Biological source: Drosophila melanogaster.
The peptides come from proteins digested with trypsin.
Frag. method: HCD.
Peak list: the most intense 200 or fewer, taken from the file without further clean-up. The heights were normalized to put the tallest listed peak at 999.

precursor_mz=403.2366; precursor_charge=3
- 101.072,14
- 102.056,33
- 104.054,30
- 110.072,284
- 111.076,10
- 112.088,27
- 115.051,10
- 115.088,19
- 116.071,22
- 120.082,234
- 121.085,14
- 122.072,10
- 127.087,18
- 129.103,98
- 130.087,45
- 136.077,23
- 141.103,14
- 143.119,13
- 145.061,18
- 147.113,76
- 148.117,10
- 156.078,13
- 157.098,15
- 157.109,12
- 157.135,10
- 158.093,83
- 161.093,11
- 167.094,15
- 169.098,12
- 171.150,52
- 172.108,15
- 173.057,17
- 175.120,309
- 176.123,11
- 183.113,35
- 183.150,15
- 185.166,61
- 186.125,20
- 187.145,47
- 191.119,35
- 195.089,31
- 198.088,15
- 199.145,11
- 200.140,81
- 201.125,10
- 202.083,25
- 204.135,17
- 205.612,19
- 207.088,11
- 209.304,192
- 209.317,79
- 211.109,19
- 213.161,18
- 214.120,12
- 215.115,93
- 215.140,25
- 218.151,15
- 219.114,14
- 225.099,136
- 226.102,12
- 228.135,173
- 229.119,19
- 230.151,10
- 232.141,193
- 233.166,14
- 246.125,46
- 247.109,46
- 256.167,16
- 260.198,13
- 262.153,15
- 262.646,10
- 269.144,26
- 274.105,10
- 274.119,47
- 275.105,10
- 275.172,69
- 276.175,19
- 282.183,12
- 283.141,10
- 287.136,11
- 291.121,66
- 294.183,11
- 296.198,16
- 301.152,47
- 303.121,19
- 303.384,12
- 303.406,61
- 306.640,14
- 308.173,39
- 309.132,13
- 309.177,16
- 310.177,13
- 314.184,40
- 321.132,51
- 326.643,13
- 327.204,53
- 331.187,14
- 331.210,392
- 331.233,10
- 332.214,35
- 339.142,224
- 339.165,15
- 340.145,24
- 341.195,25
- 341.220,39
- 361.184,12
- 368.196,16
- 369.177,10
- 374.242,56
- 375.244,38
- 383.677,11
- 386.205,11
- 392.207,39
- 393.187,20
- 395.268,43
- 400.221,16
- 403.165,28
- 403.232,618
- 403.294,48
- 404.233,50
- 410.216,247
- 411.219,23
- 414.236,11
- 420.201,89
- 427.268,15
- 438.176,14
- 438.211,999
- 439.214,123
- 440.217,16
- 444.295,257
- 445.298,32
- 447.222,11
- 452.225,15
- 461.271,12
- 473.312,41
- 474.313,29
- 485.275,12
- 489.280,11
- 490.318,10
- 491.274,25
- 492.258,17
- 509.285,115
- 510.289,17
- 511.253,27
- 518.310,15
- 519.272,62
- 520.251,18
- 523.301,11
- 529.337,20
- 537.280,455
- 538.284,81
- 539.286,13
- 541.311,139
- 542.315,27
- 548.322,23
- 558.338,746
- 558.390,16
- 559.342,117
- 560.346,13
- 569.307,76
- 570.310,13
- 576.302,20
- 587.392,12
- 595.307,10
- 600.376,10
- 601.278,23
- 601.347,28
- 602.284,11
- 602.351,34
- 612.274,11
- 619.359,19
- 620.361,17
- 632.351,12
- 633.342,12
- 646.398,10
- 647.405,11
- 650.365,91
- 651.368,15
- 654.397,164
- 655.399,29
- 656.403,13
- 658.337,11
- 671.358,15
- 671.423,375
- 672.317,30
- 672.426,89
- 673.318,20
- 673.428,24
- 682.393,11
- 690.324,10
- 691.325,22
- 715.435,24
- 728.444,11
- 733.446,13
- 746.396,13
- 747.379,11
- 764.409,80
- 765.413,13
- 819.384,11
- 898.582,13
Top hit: HSNVVINLVGR
Confidence: 99%
Formula: C52H90N18O15 | Explained intensity: 66% | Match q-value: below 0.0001 | Measured neutral mass: 1206.688 Da | Order not fixed by the main ion series: H1-S2
Peak annotations:
| m/z | ion |
|---|---|
| 175.120 | y1 |
| 232.141 | y2 |
| 331.210 | y3 |
| 444.295 | y4 |
| 558.338 | y5 |
| 671.423 | y6 |
| 225.099 | b2 |
| 339.142 | b3 |
| 438.211 | b4 |
| 537.280 | b5 |
| 269.144 | b5++ |
| 650.365 | b6 |
| 764.409 | b7 |
| 157.109 | y1-H2O |
| 158.093 | y1-NH3 |
| 215.115 | y2-NH3 |
| 314.184 | y3-NH3 |
| 427.268 | y4-NH3 |
| 541.311 | y5-NH3 |
| 654.397 | y6-NH3 |
| 207.088 | b2-H2O |
| 321.132 | b3-H2O |
| 420.201 | b4-H2O |
| 519.272 | b5-H2O |
| 520.251 | b5-NH3 |
| 632.351 | b6-H2O |
| 633.342 | b6-NH3 |
| 746.396 | b7-H2O |
| 747.379 | b7-NH3 |
| 410.216 | a4 |
| 509.285 | a5 |
| 129.103 | internal VG-CO |
| 157.098 | internal VG |
| 171.150 | internal VV-CO |
| 185.166 | internal VI-CO |
| 186.125 | internal NV-CO |
| 199.145 | internal VV |
| 200.140 | internal IN-CO |
| 202.083 | internal SN |
| 213.161 | internal VI |
| 214.120 | internal NV |
| 228.135 | internal IN |
| 283.141 | internal SNV-H2O |
| 301.152 | internal SNV |
| 327.204 | internal VIN |
| 341.220 | internal INL |
| 400.221 | internal SNVV |
| 110.072 | imm. H |
| 112.088 | imm. R-NH3 |
| 111.076 | imm. H isotope |
| 176.123 | y1 isotope |
| 226.102 | b2 isotope |
| 332.214 | y3 isotope |
| 340.145 | b3 isotope |
| 411.219 | a4 isotope |
| 439.214 | b4 isotope |
| 440.217 | b4 2nd isotope |
| 445.298 | y4 isotope |
| 510.289 | a5 isotope |
| 538.284 | b5 isotope |
| 539.286 | b5 2nd isotope |
| 542.315 | y5-NH3 isotope |
| 559.342 | y5 isotope |
| 560.346 | y5 2nd isotope |
| 651.368 | b6 isotope |
| 655.399 | y6-NH3 isotope |
| 656.403 | y6-NH3 2nd isotope |
| 672.426 | y6 isotope |
| 673.428 | y6 2nd isotope |
| 765.413 | b7 isotope |